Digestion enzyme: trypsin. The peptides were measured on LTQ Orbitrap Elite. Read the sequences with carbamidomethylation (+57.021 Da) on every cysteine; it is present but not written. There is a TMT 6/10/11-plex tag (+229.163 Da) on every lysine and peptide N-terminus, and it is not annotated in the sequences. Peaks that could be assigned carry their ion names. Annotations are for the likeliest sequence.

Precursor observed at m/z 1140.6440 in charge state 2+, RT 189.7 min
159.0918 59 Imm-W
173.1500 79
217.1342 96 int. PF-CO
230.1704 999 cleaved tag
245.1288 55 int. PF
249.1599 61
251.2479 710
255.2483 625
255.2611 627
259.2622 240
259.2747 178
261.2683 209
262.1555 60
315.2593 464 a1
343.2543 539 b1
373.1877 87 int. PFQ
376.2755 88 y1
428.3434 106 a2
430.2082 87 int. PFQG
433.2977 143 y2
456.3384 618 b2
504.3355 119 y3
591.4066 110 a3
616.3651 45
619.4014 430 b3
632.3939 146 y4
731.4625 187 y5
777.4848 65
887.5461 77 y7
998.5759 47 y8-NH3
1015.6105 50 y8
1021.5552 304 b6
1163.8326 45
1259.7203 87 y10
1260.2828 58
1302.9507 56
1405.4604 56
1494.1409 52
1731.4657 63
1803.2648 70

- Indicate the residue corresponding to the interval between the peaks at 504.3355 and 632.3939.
  Difference 128.0584, in line with glutamine (Q) (residue mass 128.0586).

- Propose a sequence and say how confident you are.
  ILYWTDPFQGVVQAGK 99%

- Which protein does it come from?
  Low-density lipoprotein receptor-related protein 4 (MGAL_10B090227, A0A8B6H8C3), residues 630 to 645.

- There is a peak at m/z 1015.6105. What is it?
  m/z 1015.6105 is due to y8, that is, the last 8 residues (QGVVQAGK), charge 1+.

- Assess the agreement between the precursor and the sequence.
  The theoretical value, m/z 1140.6433, yields a relative error of +0.6 ppm.